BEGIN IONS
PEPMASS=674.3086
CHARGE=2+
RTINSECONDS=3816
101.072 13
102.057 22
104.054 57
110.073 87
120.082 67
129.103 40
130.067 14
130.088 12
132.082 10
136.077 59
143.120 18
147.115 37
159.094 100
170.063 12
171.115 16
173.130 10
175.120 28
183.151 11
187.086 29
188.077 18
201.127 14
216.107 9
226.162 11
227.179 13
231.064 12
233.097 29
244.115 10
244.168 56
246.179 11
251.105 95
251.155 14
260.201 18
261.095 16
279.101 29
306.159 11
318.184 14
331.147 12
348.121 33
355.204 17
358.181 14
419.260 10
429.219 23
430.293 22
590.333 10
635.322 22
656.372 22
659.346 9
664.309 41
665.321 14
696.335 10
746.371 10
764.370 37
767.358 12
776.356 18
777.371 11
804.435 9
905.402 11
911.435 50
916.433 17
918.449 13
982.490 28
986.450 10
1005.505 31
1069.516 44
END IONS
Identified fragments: imm(E) = 102.06 | imm(M) = 104.05 | imm(F) = 120.08 | imm(Y) = 136.08 | y1 = 175.12 | a2 = 251.11 | b2 = 279.10 | y2 = 306.16 | b3-H2O = 348.12 | y5 = 635.32 | y6 = 764.37 | y7 = 911.44 | y8 = 982.49 | y9 = 1069.52
Possible peptides: {"DYSAFETDIMR": "99%"}
PTMs: none
Formula: C58H86N14O21S
Monoisotopic mass: 1346.5813 Da
Intensity explained: 37%
Backbone bonds with an ion: 7 of 10
From protein: Pre-mRNA-splicing factor SPF27 (BCAS2, O75934)
Species: Homo sapiens

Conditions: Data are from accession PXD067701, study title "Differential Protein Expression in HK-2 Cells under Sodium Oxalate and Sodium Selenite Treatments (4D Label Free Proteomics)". Sampled organism(s): Homo sapiens. Sample conditions: strain: HK-2; material: cells. Protein digestion was performed with trypsin. Instrument and fragmentation method: Q Exactive, HCD.